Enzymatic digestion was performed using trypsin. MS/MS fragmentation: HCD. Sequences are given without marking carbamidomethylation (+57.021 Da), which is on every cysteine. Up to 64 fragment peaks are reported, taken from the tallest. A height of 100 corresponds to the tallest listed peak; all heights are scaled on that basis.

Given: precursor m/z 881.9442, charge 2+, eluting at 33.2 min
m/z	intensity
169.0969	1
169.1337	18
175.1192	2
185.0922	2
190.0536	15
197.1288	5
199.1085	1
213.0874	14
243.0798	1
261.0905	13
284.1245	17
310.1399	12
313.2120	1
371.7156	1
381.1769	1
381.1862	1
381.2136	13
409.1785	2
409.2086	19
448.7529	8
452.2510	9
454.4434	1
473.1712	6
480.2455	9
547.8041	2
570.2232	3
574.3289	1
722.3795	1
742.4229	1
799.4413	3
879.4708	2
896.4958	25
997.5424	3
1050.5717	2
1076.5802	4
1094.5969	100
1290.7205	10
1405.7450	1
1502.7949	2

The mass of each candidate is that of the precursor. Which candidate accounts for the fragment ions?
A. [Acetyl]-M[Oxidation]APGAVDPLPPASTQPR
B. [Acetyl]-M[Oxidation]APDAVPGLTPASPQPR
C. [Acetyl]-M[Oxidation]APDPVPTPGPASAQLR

Pick C, [Acetyl]-M[Oxidation]APDPVPTPGPASAQLR. Matching b and y ions: 5 for A, 7 for B and 16 for C.

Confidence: 99%
Peak identities:
m/z 175.12: y1 +R
m/z 574.33: y5
m/z 742.42: y7 +PA
m/z 799.44: y8 +G
m/z 896.50: y9 +P
m/z 448.75: y9^2
m/z 997.54: y10 +T
m/z 1094.60: y11 +P
m/z 547.80: y11^2
m/z 1290.72: y13 +PV
m/z 1405.75: y14 +D
m/z 1502.79: y15 +P
m/z 190.05: b1 +[Acetyl]-M[Oxidation]
m/z 261.09: b2 +A
m/z 473.17: b4 +PD
m/z 570.22: b5 +P
m/z 879.47: y9-NH3
m/z 1076.58: y11-H2O
m/z 243.08: b2-H2O
m/z 169.10: int. AP
m/z 169.13: int. PV-CO
m/z 185.09: int. PD-CO
m/z 197.13: int. PV
m/z 199.11: int. PT
m/z 213.09: int. PD
m/z 284.12: int. APD
m/z 310.14: int. PDP
m/z 381.18: int. APDP
m/z 409.21: int. PDPV